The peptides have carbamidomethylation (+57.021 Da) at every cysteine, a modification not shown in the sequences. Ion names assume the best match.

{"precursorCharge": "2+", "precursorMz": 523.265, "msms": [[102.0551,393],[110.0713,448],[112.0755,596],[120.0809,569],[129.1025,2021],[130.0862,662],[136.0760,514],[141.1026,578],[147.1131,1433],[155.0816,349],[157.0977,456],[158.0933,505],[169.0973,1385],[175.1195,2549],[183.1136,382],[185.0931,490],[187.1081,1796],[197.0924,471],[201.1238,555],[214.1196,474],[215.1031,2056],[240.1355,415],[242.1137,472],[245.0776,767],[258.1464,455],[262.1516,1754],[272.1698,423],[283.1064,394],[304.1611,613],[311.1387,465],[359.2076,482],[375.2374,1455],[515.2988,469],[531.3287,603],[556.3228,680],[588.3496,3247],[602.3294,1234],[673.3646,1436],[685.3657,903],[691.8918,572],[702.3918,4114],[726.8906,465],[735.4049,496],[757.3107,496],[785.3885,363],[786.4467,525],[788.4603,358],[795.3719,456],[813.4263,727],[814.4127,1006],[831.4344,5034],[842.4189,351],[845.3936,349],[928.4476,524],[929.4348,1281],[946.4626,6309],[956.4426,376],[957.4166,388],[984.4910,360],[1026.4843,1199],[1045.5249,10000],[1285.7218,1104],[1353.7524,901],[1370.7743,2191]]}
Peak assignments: 102.0551 [imm E], 158.0933 [y1-NH3+], 175.1195 [y1+], 183.1136 [internal IS-H2O], 187.1081 [a2+], 197.0924 [b2-H2O+], 201.1238 [internal IS], 214.1196 [internal GK[Formyl]], 215.1031 [b2+], 245.0776 [internal DE], 262.1516 [y2+], 375.2374 [y3+], 531.3287 [y4+], 588.3496 [y5+], 685.3657 [y6-NH3+], 702.3918 [y6+], 813.4263 [y7-H2O+], 814.4127 [y7-NH3+], 831.4344 [y7+], 928.4476 [y8-H2O+], 929.4348 [y8-NH3+], 946.4626 [y8+], 1045.5249 [precursor+]
Best candidate: VDENGK[Formyl]ISR [90%]
PTMs: formylation on K6 | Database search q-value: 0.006 | Measured neutral mass: 1044.515 Da

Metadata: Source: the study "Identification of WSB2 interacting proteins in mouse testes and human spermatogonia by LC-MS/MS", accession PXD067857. Species listed for the study: Homo sapiens and Mus musculus. Sample details: material: testis lysate; treatment: anti-WSB2 pull-down. Protease for the digest: trypsin. The measurements were made on Orbitrap Fusion Lumos. Fragments with a clear isotope pattern were recalculated as singly charged ions.